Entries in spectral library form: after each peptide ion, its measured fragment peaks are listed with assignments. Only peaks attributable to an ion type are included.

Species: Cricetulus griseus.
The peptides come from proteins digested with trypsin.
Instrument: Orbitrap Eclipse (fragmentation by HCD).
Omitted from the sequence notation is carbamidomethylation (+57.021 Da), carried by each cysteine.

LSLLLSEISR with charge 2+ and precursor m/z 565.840
173.13 18 a2
201.12 63 b2
296.20 50 b3-18
314.21 29 b3
399.29 11 a4
427.29 11 b4
504.28 13 y4
591.31 83 y5
704.39 100 y6
817.48 41 y7
930.57 27 y8
1017.60 24 y9
Posterior probability: 0.99

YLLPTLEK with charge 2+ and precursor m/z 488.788
102.05 10 immonium E
129.10 32 y1-18
130.09 15 y1-17
136.08 100 immonium Y
147.11 25 y1
249.16 93 a2
258.14 7 y2-18
276.16 7 y2
277.15 54 b2
389.24 9 y3
441.23 9 int PTLE
569.33 7 y5-18
587.34 78 y5
682.41 7 y6-18
700.42 63 y6
813.51 13 y7
Posterior probability: 0.99

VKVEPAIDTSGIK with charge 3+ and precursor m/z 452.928
147.11 18 y1
404.25 11 y4
456.28 12 b4
505.30 21 y5
620.32 100 y6
624.37 43 b6
733.41 32 y7
Posterior probability: 0.99